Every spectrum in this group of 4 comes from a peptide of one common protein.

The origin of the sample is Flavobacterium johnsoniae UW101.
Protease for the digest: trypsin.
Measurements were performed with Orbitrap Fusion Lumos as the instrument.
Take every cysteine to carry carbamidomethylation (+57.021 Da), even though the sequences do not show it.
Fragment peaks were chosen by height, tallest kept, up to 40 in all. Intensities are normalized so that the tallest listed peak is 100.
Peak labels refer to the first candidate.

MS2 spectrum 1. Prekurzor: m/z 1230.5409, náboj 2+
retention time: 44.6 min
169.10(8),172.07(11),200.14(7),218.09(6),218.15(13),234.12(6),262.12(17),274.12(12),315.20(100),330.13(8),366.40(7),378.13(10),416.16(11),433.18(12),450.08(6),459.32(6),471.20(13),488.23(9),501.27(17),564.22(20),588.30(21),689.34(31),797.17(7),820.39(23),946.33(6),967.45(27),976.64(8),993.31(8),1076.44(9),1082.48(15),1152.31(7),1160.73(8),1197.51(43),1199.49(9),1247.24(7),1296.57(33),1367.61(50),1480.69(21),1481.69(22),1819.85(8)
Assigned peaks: 218.15: y2+ +AK, 315.20: y3+ +P, 501.27: y5+ +GE, 588.30: y6+ +S, 689.34: y7+ +T, 820.39: y8+ +M, 967.45: y9+ +F, 1082.48: y10+ +D, 1197.51: y11+ +D, 1296.57: y12+ +V, 1367.61: y13+ +A, 1480.69: y14+ +L, 172.07: b2+ +GN, 433.18: b4+ +FN, 564.22: b5+ +M, 200.14: y2-H2O+, 416.16: b4-NH3+, 1076.44: b10-NH3+, 169.10: internal-PA, 234.12: internal-NF-CO, 262.12: internal-NF, 330.13: internal-VDD, 378.13: internal-DDF, 1481.69: y14+ isotope
Matches:
1) GNFNMSSNQLAVDDFMTSGEPAK, probability 99%

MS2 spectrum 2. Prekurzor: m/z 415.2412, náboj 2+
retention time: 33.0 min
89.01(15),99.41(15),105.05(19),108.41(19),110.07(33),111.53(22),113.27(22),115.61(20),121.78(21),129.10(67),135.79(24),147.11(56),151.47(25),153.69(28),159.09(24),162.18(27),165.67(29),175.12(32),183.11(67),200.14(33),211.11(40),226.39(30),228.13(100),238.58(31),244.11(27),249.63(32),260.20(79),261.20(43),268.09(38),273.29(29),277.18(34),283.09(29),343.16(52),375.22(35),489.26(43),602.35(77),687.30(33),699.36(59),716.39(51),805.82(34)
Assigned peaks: 147.11: y1+ +K, 260.20: y2+ +L, 375.22: y3+ +D, 489.26: y4+ +N, 602.35: y5+ +L, 716.39: y6+ +N, 228.13: b2+ +LN, 129.10: y1-H2O+, 699.36: y6-NH3+, 211.11: b2-NH3+, 200.14: a2+, 343.16: internal-LND
Matches:
1) LNLNDLK, probability 99%

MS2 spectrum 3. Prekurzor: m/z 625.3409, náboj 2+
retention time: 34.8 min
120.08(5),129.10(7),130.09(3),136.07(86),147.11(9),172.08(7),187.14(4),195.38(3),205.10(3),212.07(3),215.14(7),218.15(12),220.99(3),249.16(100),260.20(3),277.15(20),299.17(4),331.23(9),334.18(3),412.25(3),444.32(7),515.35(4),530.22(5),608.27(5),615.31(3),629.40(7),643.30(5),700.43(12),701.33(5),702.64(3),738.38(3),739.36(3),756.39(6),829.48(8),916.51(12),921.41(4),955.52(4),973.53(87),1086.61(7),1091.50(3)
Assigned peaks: 147.11: y1+ +K, 218.15: y2+ +A, 331.23: y3+ +I, 444.32: y4+ +L, 515.35: y5+ +A, 629.40: y6+ +N, 700.43: y7+ +A, 829.48: y8+ +E, 916.51: y9+ +S, 973.53: y10+ +G, 1086.61: y11+ +L, 277.15: b2+ +YL, 334.18: b3+ +G, 129.10: y1-H2O+, 130.09: y1-NH3+, 955.52: y10-H2O+, 249.16: a2+, 299.17: internal-NAL, 412.25: internal-NALI, 136.07: imm(Y)
Matches:
1) YLGSEANALIAK, probability 99%

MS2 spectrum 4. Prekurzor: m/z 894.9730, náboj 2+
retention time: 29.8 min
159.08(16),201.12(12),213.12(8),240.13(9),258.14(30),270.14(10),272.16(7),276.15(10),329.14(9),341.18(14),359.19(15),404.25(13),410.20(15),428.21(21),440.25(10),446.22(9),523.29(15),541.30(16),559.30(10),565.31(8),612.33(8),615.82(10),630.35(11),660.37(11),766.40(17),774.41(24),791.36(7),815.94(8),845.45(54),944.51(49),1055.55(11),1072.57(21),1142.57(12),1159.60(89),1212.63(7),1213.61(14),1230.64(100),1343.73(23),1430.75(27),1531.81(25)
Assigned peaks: 276.15: y2+ +EK, 404.25: y3+ +K, 660.37: y5+ +QQ, 774.41: y6+ +N, 1072.57: y9+ +QVA, 1159.60: y10+ +S, 1230.64: y11+ +A, 615.82: y11++, 1343.73: y12+ +L, 1430.75: y13+ +S, 1531.81: y14+ +T, 766.40: y14++, 815.94: y15++ +V, 159.08: b2+ +SA, 258.14: b3+ +V, 359.19: b4+ +T, 446.22: b5+ +S, 559.30: b6+ +L, 630.35: b7+ +A, 944.51: b10+ +SQV, 1055.55: y9-NH3+, 1142.57: y10-NH3+, 1212.63: y11-H2O+, 1213.61: y11-NH3+, 240.13: b3-H2O+, 341.18: b4-H2O+, 428.21: b5-H2O+, 541.30: b6-H2O+, 612.33: b7-H2O+, 201.12: internal-VT, 272.16: internal-AVT
Matches:
1) SAVTSLASQVANQQKEK, probability 99%

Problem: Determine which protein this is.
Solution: AsmA family protein (Fjoh_1716, A5FJ68).

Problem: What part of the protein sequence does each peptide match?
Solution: GNFNMSSNQLAVDDFMTSGEPAK (505-527), LNLNDLK (700-706), YLGSEANALIAK (754-765), SAVTSLASQVANQQKEK (798-814).

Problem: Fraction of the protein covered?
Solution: Of the 867 residues in the protein, the peptides cover 59, or 7%.